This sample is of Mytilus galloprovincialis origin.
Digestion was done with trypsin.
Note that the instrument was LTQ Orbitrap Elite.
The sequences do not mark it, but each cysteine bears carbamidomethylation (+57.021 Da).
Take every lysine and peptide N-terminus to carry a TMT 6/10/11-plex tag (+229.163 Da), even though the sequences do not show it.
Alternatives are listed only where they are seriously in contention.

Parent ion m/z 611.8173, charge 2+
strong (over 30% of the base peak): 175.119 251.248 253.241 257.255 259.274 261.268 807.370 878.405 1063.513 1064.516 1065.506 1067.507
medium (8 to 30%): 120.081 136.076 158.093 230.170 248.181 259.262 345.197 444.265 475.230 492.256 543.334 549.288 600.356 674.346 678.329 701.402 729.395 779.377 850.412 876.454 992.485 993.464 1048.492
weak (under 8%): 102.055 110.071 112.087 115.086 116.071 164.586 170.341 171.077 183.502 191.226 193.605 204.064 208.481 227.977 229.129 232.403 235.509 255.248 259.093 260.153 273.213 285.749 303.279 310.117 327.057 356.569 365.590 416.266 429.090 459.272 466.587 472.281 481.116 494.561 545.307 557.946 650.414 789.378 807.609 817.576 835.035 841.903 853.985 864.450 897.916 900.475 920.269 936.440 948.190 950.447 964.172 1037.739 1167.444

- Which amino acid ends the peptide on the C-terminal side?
  It is arginine (R).

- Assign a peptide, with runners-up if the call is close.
  GFDEEAVAR - confident, 99%

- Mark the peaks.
  175.119: y1 +R
416.266: y4 +AVA
545.307: y5 +E
674.346: y6 +E
789.378: y7 +D
936.440: y8 +F
549.288: b3 +GFD
678.329: b4 +E
807.370: b5 +E
878.405: b6 +A
158.093: y1-NH3
229.129: y2-NH3
779.377: a5
850.412: a6
102.055: imm. E
112.087: imm. R-NH3
120.081: imm. F
230.170: cleaved tag

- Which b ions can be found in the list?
  b3, b4, b5 and b6.

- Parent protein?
  Uncharacterized protein (MGAL_10B082291, A0A8B6CDA2), residues 2 to 10.